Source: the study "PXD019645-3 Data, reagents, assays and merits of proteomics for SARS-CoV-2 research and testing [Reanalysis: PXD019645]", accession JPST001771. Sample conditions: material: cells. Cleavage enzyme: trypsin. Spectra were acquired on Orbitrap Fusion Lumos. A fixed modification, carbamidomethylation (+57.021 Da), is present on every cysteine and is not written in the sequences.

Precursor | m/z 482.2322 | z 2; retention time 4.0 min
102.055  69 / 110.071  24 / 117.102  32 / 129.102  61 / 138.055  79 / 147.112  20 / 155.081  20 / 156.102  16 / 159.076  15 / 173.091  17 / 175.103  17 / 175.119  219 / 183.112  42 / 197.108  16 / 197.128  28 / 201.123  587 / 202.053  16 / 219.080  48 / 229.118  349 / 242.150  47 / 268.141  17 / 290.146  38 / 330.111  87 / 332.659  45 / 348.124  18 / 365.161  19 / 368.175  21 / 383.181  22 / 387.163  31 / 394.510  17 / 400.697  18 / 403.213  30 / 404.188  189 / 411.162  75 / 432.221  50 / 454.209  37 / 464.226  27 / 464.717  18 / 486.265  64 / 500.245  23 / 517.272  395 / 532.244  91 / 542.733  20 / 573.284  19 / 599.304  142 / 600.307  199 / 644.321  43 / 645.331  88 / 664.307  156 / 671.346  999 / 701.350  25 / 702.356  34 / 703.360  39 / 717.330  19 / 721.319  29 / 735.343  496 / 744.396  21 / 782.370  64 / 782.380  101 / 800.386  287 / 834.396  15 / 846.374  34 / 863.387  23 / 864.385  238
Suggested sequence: VEAM[Oxidation]LNDR
ID confidence: 99%
Modifications: oxidation on M4; Theoretical neutral mass: 962.4491 Da; Cleavages seen: 7 of 7; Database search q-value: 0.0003; Observed mass: 962.450 Da; Order not fixed by the main ion series: none
Peak assignments: 671.346: y6-CH4SO | 201.123: a2 | 735.343: y6 | 517.272: y4 | 229.118: b2 | 800.386: y7-CH4SO | 864.385: y7 | 175.119: y1 | 600.307: y5-CH4SO | 404.188: y3 | 664.307: y5 | 330.111: int(EAM[Oxidation]-H2O) | 102.055: immonium E | 219.080: int(AM[Oxidation]) | 332.659: y5++ | 290.146: y2 | 846.374: y7-H2O | 387.163: y3-NH3 | 500.245: y4-NH3 | 368.175: y6++ | 717.330: y6-H2O | 348.124: int(EAM[Oxidation])